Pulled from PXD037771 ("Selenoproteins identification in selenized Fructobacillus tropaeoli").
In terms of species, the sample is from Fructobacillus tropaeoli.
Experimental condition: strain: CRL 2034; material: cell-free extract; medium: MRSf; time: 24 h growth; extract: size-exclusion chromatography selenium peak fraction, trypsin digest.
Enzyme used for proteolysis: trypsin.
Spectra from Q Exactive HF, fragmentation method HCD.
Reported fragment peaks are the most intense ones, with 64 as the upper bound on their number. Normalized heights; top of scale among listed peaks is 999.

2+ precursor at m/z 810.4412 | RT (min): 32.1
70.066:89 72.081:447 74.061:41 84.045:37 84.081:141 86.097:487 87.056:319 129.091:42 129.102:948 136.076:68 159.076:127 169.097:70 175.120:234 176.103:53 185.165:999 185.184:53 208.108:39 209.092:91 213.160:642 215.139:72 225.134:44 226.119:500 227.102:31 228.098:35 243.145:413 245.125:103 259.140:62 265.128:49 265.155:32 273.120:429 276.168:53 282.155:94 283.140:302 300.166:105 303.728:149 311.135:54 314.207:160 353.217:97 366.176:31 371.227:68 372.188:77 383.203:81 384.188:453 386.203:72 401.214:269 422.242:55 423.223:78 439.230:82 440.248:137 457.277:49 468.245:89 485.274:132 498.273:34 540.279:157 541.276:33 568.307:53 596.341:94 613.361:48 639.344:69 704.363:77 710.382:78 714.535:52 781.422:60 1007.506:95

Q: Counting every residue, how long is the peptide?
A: Residues: 15.

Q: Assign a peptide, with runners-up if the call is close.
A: VITGNKPEAAVTYTR, probability 99%

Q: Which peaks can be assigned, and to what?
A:
mz,ion
175.120,y1
276.168,y2
439.230,y3
540.279,y4
639.344,y5
710.382,y6
781.422,y7
1007.506,y9
568.307,y10^2
704.363,y13^2
213.160,b2
314.207,b3
371.227,b4
485.274,b5
613.361,b6
259.140,y2-17
353.217,b4-18
468.245,b5-17
596.341,b6-17
185.165,a2
457.277,a5
159.076,internal TG
209.092,internal PE-18
215.139,internal IT
227.102,internal PE
243.145,internal NK
273.120,internal TGN
300.166,internal GNK
386.203,internal ITGN
401.214,internal TGNK
70.066,P immonium
72.081,V immonium
74.061,T immonium
84.045,E-18 immonium
84.081,K-17 immonium
86.097,L/I immonium
87.056,N immonium
136.076,Y immonium

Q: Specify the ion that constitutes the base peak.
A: m/z: 185.165 | Ion: a2 | Description: the first 2 residues (VI), charge 1+, minus CO

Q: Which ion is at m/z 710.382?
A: m/z 710.382, ion y6, the last 6 residues (AVTYTR), charge 1+.

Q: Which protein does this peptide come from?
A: Peptidoglycan transpeptidase (Penicillin-binding protein 2) (FtsI) (R53137_KAKDMLNK_01330, A0ABM9MZK7), residues 80 to 94; number of other genes with the same peptide: 1.